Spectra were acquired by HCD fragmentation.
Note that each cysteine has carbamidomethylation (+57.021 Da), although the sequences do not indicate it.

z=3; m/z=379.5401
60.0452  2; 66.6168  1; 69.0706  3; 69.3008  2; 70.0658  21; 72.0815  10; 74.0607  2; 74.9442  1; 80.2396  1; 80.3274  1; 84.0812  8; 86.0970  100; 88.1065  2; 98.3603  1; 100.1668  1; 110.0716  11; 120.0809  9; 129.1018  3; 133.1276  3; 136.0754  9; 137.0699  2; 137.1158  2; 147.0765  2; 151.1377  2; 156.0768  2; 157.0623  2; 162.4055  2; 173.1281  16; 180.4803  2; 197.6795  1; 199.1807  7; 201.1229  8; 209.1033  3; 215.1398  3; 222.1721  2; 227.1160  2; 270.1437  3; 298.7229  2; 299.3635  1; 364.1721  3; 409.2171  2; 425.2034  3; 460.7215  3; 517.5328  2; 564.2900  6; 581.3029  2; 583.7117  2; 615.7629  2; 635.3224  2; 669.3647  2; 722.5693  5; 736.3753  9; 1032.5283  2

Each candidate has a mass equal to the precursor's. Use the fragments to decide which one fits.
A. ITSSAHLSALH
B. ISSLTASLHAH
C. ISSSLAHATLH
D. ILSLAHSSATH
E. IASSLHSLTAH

The peptide is ISSLTASLHAH (B).

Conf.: 0.99
What each peak is:
60.05 → imm(S)
74.06 → imm(T)
86.10 → imm(L/I)
110.07 → imm(H)
156.08 → y1
173.13 → a2
201.12 → b2
209.10 → y2-H2O
215.14 → internal LT
227.12 → y2
270.14 → b3-H2O
364.17 → y3
409.22 → internal ASLH
564.29 → y5
635.32 → y6
736.38 → y7